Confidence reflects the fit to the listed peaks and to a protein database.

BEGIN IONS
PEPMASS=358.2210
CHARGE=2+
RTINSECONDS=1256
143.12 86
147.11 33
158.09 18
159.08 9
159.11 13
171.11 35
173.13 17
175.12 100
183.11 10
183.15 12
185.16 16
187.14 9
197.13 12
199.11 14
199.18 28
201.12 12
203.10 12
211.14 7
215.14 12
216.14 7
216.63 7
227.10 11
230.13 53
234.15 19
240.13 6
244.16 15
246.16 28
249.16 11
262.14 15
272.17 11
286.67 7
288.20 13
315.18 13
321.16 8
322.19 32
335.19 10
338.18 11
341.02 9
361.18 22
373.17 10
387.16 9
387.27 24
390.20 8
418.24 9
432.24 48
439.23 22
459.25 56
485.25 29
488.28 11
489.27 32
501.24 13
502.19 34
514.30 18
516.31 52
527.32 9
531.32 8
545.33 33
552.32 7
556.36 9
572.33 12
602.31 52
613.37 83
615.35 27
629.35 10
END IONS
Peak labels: y1+ at 147.11; y2+ at 234.15; y3+ at 335.19; y4+ at 432.24; y4++ at 216.63; y5+ at 545.33; b2+ at 171.11; y2-H2O+ at 216.14; y5-H2O+ at 527.32; a2+ at 143.12
First choice: AVLPTSK - 95%
PTMs: none; Precursor mass error: -0.2 ppm; Share of listed intensity explained: 21%; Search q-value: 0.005; Measured neutral mass: 714.427 Da

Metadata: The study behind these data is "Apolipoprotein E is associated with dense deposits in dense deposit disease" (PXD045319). Material from Homo sapiens was analysed. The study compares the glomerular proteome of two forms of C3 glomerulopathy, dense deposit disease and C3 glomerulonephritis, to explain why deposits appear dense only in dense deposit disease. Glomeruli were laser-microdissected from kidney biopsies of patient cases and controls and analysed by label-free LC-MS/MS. The sample: material: laser-microdissected glomeruli (FFPE kidney biopsy); clinical group: dense deposit disease. Digestion of the proteins employed trypsin.